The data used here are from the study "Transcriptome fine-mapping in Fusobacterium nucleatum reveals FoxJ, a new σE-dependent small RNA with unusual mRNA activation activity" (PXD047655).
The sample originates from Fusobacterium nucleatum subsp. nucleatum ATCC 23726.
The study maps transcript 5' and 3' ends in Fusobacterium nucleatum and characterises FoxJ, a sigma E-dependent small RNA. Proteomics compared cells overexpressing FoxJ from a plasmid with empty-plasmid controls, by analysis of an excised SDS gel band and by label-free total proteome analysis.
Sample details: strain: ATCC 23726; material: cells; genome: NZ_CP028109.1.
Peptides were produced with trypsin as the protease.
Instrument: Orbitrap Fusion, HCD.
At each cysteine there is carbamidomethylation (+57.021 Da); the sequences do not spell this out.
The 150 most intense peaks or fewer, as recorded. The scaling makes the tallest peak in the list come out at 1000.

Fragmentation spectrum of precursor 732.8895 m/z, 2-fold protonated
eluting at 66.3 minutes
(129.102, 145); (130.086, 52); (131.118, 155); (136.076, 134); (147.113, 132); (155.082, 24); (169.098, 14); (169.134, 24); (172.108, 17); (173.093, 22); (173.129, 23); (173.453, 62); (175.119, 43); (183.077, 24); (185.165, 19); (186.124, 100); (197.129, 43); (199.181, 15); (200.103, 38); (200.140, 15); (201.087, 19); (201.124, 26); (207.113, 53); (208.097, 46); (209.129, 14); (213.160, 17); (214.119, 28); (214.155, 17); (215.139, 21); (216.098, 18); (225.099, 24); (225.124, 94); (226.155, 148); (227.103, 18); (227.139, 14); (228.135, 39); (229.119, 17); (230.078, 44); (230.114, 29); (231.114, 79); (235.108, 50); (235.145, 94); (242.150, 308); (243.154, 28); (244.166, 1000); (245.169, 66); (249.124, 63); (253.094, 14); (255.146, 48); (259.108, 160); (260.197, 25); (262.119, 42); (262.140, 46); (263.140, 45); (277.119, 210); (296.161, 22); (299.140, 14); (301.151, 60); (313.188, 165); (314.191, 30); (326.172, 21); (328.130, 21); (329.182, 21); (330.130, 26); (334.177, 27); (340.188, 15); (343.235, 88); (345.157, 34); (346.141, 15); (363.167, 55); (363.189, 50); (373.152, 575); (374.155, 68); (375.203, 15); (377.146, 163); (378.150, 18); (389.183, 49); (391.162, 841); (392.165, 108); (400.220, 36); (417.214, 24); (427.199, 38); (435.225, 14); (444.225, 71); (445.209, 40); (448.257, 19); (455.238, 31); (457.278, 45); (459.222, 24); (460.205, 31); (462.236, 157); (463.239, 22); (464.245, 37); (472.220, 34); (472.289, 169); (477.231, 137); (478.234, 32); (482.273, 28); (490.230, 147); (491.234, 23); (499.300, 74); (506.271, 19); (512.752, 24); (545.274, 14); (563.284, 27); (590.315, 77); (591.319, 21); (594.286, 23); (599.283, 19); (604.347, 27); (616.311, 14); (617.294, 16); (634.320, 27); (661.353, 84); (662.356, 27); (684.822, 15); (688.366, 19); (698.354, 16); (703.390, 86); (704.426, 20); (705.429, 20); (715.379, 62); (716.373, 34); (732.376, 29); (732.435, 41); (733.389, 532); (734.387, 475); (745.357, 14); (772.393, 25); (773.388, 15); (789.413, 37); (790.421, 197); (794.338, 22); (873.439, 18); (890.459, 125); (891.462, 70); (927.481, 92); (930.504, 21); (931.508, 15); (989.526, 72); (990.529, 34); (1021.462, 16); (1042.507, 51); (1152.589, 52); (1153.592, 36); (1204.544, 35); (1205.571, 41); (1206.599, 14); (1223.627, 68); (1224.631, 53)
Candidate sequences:
1) LQAYVTQAINTDK (prob. 0.99)
Modified residues: none
Elemental formula: C64H105N17O22
Theoretical neutral mass: 1463.7620 Da
Mass error: +1.7 ppm
Explained intensity: 25%
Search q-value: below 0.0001
Measured neutral mass: 1463.764 Da
Order taken from the database: L1-Q2
Labelled peaks: 129.102 [y1-H2O]; 130.086 [y1-NH3]; 136.076 [immonium Y]; 147.113 [y1]; 214.155 [a2]; 225.124 [b2-NH3]; 242.150 [b2]; 243.154 [b2 iso1]; 262.140 [y2]; 296.161 [b3-NH3]; 301.151 [internal-TQA]; 313.188 [b3]; 314.191 [b3 iso1]; 329.182 [internal-VTQ]; 334.177 [internal-AYV]; 363.167 [internal-QAY]; 363.189 [y3]; 400.220 [internal-VTQA]; 435.225 [internal-AYVT]; 459.222 [b4-NH3]; 460.205 [y4-NH3]; 462.236 [internal-QAYV]; 463.239 [internal-QAYV iso1]; 477.231 [y4]; 478.234 [y4 iso1]; 590.315 [y5]; 591.319 [y5 iso1]; 661.353 [y6]; 662.356 [y6 iso1]; 789.413 [y7]; 873.439 [y8-NH3]; 890.459 [y8]; 891.462 [y8 iso1]; 989.526 [y9]; 990.529 [y9 iso1]; 1152.589 [y10]; 1153.592 [y10 iso1]; 1206.599 [y11-NH3]; 1223.627 [y11]; 1224.631 [y11 iso1]